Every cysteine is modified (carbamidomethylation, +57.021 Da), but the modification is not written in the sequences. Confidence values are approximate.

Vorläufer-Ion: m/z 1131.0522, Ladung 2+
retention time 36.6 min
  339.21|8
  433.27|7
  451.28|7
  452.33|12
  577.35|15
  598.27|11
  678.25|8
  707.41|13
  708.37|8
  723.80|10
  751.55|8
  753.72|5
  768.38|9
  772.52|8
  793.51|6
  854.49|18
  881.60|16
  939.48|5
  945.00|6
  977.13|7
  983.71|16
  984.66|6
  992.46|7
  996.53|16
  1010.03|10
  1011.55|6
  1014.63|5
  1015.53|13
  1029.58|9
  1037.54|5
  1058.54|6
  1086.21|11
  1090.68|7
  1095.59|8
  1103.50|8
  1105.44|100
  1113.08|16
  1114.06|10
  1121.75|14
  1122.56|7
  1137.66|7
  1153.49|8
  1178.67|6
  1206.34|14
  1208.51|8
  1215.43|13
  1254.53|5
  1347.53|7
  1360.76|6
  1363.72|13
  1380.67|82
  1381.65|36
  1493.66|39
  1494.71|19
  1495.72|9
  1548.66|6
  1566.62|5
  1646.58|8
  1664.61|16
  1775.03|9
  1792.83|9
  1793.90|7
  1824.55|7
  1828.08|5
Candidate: QNIIEGILN[Deamidated]GSEDQADTLMAK
Confidence: 98%
Molecular formula: C94H157N25O37S; Intensity explained: 39%; Backbone bonds with an ion: 9 of 20; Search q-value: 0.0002; Residues the ladder does not order: Q1-N2, G6-I7, S11-E12, D13-A15, D16-K21
What each peak is:
b3-NH3: 339.21
b4-H2O: 451.28
b4-NH3: 452.33
b5: 598.27
y6: 678.25
b7-NH3: 751.55
b7: 768.38
b8: 881.60
y9: 992.46
b9: 996.53
y19^2: 1010.03
y10-H2O: 1103.50
y11: 1208.51
y13-NH3: 1363.72
y13: 1380.67
y13 13C: 1381.65
y14: 1493.66
b15-NH3: 1566.62
y17: 1792.83
y17 13C: 1793.90

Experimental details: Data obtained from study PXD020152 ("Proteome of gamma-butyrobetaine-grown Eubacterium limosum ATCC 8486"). The sample material stems from Eubacterium limosum. Proteolysis: trypsin. What were the spectra measured on? Orbitrap Fusion. The fragment scans are low resolution (about ±0.5 m/z).